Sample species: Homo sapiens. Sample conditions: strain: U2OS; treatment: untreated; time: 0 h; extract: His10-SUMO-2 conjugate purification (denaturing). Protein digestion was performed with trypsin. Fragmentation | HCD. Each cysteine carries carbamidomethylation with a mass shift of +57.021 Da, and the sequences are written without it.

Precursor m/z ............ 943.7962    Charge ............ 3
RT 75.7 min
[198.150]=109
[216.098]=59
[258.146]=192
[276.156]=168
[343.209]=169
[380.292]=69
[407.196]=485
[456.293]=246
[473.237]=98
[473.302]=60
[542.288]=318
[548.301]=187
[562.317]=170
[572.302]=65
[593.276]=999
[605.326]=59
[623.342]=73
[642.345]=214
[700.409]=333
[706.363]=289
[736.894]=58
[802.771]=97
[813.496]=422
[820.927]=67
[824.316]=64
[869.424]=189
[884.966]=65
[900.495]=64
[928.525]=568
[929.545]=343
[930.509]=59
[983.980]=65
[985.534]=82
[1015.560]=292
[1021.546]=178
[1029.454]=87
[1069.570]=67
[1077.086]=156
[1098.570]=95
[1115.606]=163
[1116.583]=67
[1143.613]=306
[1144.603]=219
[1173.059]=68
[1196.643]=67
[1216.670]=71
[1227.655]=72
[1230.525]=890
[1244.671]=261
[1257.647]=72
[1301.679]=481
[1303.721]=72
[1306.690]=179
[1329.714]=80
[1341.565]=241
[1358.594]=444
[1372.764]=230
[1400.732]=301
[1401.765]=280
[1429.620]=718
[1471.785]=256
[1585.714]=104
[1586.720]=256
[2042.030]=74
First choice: SVRLPFLDSQTGVAQSNCYIWMEK - almost certain, 99%
Modified residues: only the fixed ones
Formula: C125H193N33O38S2
Theoretical neutral mass: 2828.3626 Da
Source protein: Zinc finger protein ubi-d4 (DPF2, Q92785)
Organism: Homo sapiens
Order not shown by the fragments: S1-R3, P5-F6, S16-N17, E23-K24
Peak identities: 216.098: internal-SQ, 258.146: y2-18, 276.156: y2, 343.209: b3, 407.196: y3, 456.293: b4, 473.237: internal-PFLD, 593.276: y4, 642.345: b12-18^2+, 700.409: b6, 706.363: y5, 813.496: b7, 869.424: y6, 928.525: b8, 1015.560: b9, 1029.454: y7, 1143.613: b10, 1216.670: a11, 1230.525: y9, 1244.671: b11, 1301.679: b12, 1341.565: y10-17, 1358.594: y10, 1429.620: y11, 1471.785: b14, 1585.714: y13